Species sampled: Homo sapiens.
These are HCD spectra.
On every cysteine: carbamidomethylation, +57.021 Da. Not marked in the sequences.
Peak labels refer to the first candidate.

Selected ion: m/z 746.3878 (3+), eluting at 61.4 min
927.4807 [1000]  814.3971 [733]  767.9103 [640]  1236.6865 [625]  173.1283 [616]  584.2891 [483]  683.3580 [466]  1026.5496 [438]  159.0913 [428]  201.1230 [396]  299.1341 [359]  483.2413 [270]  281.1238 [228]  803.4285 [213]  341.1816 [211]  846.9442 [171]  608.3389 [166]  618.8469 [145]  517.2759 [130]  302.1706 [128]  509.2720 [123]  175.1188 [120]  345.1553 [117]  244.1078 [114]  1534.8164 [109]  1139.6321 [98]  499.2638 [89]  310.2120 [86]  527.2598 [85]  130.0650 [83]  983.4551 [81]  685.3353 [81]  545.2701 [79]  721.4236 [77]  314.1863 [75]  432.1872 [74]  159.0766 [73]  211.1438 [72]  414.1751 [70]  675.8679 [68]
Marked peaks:
mz,ion
175.1188,y1 +R
483.2413,y4 +GNH
584.2891,y5 +T
683.3580,y6 +V
814.3971,y7 +M
927.4807,y8 +I
1026.5496,y9 +V
1139.6321,y10 +L
1236.6865,y11 +P
618.8469,y11++
675.8679,y12++ +N
1534.8164,y14 +PS
767.9103,y14++
803.4285,y15++ +A
846.9442,y16++ +S
201.1230,b2 +SL
302.1706,b3 +T
545.2701,b5 +GW
341.1816,b4-H2O
527.2598,b5-H2O
685.3353,b7-H2O
983.4551,b10-H2O
173.1283,a2
517.2759,a5
159.0766,int. TG
211.1438,int. PL
244.1078,int. GW
281.1238,int. PSN-H2O
299.1341,int. PSN
310.2120,int. PLV
345.1553,int. TGW
432.1872,int. TGWS
509.2720,int. PSNPL
608.3389,int. PSNPLV
159.0913,immonium W
Rank 1: SLTGWSAPSNPLVIMVTGNHR, secure, 99%
PTMs: none
Chemical formula: C98H157N29O29S
Calculated monoisotopic mass: 2236.1423 Da
Mass error: -0.3 ppm
Matched intensity: 96%
Bond coverage: 15 of 20
From protein: Killer cell immunoglobulin-like receptor 3DL2 (KIR3DL2, P43630)
Position in protein: 102-122
Residues whose order the peaks leave open: S1-L2, G4-W5, P8-S9, G18-H20